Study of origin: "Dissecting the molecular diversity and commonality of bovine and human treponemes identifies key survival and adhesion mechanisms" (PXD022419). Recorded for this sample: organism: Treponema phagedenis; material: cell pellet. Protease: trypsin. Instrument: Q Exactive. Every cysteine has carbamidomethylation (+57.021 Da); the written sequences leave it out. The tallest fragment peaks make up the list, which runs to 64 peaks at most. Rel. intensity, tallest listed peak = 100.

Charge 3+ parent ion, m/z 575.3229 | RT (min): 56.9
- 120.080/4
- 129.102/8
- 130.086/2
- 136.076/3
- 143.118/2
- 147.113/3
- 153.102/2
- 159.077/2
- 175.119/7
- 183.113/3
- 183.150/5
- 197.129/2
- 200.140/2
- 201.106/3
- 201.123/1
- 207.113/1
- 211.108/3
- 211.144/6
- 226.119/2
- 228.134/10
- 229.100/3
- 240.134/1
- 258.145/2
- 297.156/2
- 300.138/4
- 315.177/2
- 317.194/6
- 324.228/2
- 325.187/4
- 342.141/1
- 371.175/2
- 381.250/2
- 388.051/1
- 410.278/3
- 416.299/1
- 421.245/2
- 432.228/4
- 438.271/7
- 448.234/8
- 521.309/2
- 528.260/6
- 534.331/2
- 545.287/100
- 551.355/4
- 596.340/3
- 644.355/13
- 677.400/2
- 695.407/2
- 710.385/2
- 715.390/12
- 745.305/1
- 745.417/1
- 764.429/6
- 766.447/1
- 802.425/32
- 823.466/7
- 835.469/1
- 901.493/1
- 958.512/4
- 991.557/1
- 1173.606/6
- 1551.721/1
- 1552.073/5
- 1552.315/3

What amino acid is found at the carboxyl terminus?
Arginine, i.e. R.

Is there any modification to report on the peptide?
No modification to report.

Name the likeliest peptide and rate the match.
INPLIGSAGVSAVPMAAR (very high)

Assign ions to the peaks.
159.08 (internal-SA) | 175.12 (y1) | 183.15 (internal-PL-CO) | 197.13 (internal-VP) | 200.14 (a2) | 201.11 (internal-PM-CO) | 211.11 (b2-NH3) | 211.14 (internal-PL) | 228.13 (b2) | 229.10 (internal-PM) | 240.13 (internal-IGS-H2O) | 258.15 (internal-IGS) | 300.14 (internal-PMA) | 317.19 (y3) | 324.23 (internal-PLI) | 325.19 (b3) | 371.18 (internal-PMAA) | 381.25 (internal-PLIG) | 410.28 (a4) | 421.25 (b4-NH3) | 438.27 (b4) | 448.23 (y4) | 528.26 (y5-NH3) | 534.33 (b5-NH3) | 545.29 (y5) | 551.36 (b5) | 644.36 (y6) | 677.40 (b7-H2O) | 695.41 (b7) | 715.39 (y7) | 766.45 (b8) | 802.43 (y8) | 823.47 (b9) | 901.49 (y9) | 958.51 (y10) | 991.56 (b11-H2O) | 1173.61 (y13)

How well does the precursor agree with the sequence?
The error is +1.0 ppm, given a calculated m/z of 575.3223.

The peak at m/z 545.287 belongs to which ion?
At m/z 545.287: y5, corresponding to the last 5 residues (PMAAR), charge 1+.